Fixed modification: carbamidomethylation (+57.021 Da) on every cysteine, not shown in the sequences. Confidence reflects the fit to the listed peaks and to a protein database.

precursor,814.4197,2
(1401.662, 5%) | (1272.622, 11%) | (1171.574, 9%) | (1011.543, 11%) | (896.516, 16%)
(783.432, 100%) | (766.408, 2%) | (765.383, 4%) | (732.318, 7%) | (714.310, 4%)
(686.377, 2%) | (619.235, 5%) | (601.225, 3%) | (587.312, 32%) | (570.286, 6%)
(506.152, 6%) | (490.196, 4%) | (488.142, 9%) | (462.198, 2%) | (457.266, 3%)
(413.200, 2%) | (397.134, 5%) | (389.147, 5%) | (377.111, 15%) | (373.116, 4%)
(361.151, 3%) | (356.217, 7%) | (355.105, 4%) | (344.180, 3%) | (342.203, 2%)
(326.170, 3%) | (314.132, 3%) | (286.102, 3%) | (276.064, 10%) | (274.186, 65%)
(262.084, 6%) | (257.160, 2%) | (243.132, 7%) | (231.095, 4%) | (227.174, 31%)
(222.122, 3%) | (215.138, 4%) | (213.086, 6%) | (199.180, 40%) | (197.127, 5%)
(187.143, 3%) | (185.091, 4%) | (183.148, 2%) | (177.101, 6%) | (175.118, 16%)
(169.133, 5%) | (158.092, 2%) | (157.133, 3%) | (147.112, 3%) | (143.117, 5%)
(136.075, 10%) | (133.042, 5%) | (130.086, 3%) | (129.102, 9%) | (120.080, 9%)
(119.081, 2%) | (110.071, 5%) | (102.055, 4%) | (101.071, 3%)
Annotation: 102.055 -> imm E, 133.042 -> imm C(cam), 158.092 -> y1-NH3, 169.133 -> internal PV-CO, 175.118 -> y1, 197.127 -> internal PV, 199.180 -> a2, 213.086 -> internal ET-H2O, 215.138 -> internal LE-CO, 227.174 -> b2, 231.095 -> internal ET, 243.132 -> internal LE, 257.160 -> y2-NH3, 262.084 -> internal TC, 274.186 -> y2, 276.064 -> internal CD, 314.132 -> internal PTD, 326.170 -> internal DIP, 344.180 -> internal LET, 356.217 -> b3, 377.111 -> internal TCD, 389.147 -> internal CDI, 413.200 -> internal VPTD, 457.266 -> b4, 490.196 -> internal TCDI, 506.152 -> internal ETCD, 570.286 -> y5-NH3, 587.312 -> y5, 686.377 -> y6, 714.310 -> b6-H2O, 732.318 -> b6, 766.408 -> y7-NH3, 783.432 -> y7, 896.516 -> y8, 1011.543 -> y9, 1171.574 -> y10, 1272.622 -> y11, 1401.662 -> y12
ID: LLETCDIPVPTDVR
Match probability: 0.99
Modifications: only the fixed ones
Chemical formula: C70H118N18O24S
Monoisotopic mass: 1626.8287 Da
Mass error: -2.4 ppm
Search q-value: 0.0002
Order not shown by the fragments: P10-D12

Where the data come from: enzyme=trypsin. Fragmentation by HCD; spectra measured on Q Exactive HF.